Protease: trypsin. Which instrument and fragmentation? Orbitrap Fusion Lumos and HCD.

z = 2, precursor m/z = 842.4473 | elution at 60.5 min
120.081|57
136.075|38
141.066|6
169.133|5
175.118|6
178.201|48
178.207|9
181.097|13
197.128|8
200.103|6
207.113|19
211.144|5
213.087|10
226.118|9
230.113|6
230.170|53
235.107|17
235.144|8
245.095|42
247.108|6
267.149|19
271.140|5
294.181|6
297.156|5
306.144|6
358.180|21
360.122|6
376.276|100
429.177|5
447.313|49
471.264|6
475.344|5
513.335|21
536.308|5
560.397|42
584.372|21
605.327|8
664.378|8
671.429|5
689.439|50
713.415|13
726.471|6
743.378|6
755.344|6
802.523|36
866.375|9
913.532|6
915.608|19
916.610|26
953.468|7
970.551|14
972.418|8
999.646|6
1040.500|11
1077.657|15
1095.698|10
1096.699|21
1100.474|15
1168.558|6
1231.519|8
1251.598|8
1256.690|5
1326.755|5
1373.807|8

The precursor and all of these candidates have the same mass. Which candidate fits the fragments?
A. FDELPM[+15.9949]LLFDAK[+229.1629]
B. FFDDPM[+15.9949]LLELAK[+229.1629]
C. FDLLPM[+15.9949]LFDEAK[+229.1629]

B, which is FFDDPM[+15.9949]LLELAK[+229.1629].

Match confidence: confident
What each peak is:
| m/z | ion |
|---|---|
| 120.081 | F immonium |
| 230.170 | tag ion |
| 267.149 | a2 |
| 358.180 | PM[+15.9949]L internal |
| 360.122 | DPM[+15.9949] internal |
| 376.276 | y1 |
| 447.313 | y2 |
| 471.264 | PM[+15.9949]LL internal |
| 560.397 | y3 |
| 671.429 | y4-18 |
| 689.439 | y4 |
| 802.523 | y5 |
| 915.608 | y6 |
| 1095.698 | y8-64 |